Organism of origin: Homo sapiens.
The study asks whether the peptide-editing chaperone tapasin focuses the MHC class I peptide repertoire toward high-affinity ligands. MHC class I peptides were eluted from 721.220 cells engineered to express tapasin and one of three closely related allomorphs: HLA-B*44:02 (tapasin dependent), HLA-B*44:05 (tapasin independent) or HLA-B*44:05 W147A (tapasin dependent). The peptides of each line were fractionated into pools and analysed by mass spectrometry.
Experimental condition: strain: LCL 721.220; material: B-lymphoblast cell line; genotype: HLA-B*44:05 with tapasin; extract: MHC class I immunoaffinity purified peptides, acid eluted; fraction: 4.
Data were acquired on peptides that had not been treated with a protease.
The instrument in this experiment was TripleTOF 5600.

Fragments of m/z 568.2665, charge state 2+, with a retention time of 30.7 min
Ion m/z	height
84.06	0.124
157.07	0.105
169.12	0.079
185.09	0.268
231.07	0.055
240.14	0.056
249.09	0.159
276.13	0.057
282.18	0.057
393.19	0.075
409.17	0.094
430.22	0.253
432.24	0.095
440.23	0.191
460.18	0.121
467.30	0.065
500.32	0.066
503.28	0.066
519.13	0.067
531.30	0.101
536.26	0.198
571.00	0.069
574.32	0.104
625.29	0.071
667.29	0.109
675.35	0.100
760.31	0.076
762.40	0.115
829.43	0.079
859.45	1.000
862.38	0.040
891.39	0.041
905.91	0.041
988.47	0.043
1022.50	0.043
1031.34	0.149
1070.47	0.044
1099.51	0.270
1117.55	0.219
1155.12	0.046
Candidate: M[Oxidation]EPSTAARAW, confident, 99%
Mods: oxidation on M1; Monoisotopic mass: 1134.5128 Da; Intensity explained: 40%; Bond coverage: 8 of 9; Source protein: Dolichyl-diphosphooligosaccharide--protein glycosyltransferase 48 kDa subunit (DDOST, P39656); Organism: Homo sapiens; Measured neutral mass: 1134.518 Da
Identified fragments: 249.09 a2+, 276.13 y2+, 430.22 y8++, 432.24 y3+, 503.28 y4+, 574.32 y5+, 675.35 y6+, 762.40 y7+, 859.45 y8+, 988.47 y9+